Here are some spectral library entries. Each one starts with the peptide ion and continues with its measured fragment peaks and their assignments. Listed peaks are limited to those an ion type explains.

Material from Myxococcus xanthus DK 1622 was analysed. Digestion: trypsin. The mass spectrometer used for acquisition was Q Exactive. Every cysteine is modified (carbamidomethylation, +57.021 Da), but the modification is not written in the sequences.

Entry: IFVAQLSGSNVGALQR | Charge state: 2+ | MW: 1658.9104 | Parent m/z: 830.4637
Peak m/z	Rel. Int. (%)	Ion
988.517	100	y10
261.160	76	b2
1101.603	51	y11
901.486	46	y9
233.165	41	a2
1300.695	37	y13
175.119	34	y1
1229.662	30	y12
360.228	30	b3
544.322	26	y5
299.171	17	int. VAQ
200.103	16	int. AQ
120.081	13	Imm-F
559.325	12	b5
1399.769	11	y14
431.266	11	b4
416.263	10	y3
844.465	10	y8
313.187	9	int. AQL
757.432	9	y7
303.177	8	y2
247.144	8	int. FV
542.300	8	b5-NH3
171.113	7	int. VA
643.394	7	y6
318.182	7	int. FVA
Probability correct: 0.99

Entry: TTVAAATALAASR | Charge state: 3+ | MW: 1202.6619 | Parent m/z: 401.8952
Peak m/z	Rel. Int. (%)	Ion
86.097	100	Imm-L/I
175.119	86	y1
404.225	35	y4
333.188	18	y3
517.310	16	y5
158.092	10	y1-NH3
588.350	8	y6
203.103	5	b2
112.087	5	Imm-R-NH3
245.124	5	y2-NH3
185.092	5	b2-H2O
262.150	5	y2
598.320	4	b7-H2O
426.236	3	b5-H2O
Probability correct: 0.99